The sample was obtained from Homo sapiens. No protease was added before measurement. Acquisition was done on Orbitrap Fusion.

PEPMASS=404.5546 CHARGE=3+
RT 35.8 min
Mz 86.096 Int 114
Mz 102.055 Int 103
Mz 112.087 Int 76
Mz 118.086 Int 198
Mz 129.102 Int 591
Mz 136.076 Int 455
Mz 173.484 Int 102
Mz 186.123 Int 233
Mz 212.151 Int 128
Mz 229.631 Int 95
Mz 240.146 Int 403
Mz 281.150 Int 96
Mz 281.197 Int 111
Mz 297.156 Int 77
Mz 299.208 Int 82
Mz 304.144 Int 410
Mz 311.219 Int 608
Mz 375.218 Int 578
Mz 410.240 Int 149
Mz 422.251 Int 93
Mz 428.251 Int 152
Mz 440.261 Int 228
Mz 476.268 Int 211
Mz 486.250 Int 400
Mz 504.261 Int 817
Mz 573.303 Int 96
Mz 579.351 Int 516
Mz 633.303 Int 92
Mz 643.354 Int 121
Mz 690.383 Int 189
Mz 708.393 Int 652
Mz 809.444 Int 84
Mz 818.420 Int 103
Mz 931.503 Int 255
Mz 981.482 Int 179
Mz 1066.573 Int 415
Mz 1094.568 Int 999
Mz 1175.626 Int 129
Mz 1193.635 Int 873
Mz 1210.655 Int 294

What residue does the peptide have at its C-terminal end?
The residue is valine (V).

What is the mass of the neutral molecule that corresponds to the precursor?
(m/z − 1.00728) × 3 = 1210.642 Da.

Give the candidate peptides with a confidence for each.
RM[+15.9949]VTEGKIYV
Confidence: 0.99

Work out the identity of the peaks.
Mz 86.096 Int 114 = imm. L/I
Mz 102.055 Int 103 = imm. E
Mz 112.087 Int 76 = imm. R-NH3
Mz 118.086 Int 198 = y1
Mz 129.102 Int 591 = unassigned
Mz 136.076 Int 455 = imm. Y
Mz 173.484 Int 102 = unassigned
Mz 186.123 Int 233 = internal GK
Mz 212.151 Int 128 = unassigned
Mz 229.631 Int 95 = unassigned
Mz 240.146 Int 403 = b2-CH4SO
Mz 281.150 Int 96 = y2
Mz 281.197 Int 111 = unassigned
Mz 297.156 Int 77 = unassigned
Mz 299.208 Int 82 = internal GKI
Mz 304.144 Int 410 = b2
Mz 311.219 Int 608 = unassigned
Mz 375.218 Int 578 = a3
Mz 410.240 Int 149 = unassigned
Mz 422.251 Int 93 = unassigned
Mz 428.251 Int 152 = internal EGKI
Mz 440.261 Int 228 = b4-CH4SO
Mz 476.268 Int 211 = a4
Mz 486.250 Int 400 = b4-H2O
Mz 504.261 Int 817 = b4
Mz 573.303 Int 96 = unassigned
Mz 579.351 Int 516 = y5
Mz 633.303 Int 92 = b5
Mz 643.354 Int 121 = unassigned
Mz 690.383 Int 189 = y6-H2O
Mz 708.393 Int 652 = y6
Mz 809.444 Int 84 = y7
Mz 818.420 Int 103 = b7
Mz 931.503 Int 255 = b8
Mz 981.482 Int 179 = unassigned
Mz 1066.573 Int 415 = a9
Mz 1094.568 Int 999 = b9
Mz 1175.626 Int 129 = unassigned
Mz 1193.635 Int 873 = unassigned
Mz 1210.655 Int 294 = unassigned

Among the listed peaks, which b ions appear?
b2, b4, b5, b7, b8 and b9.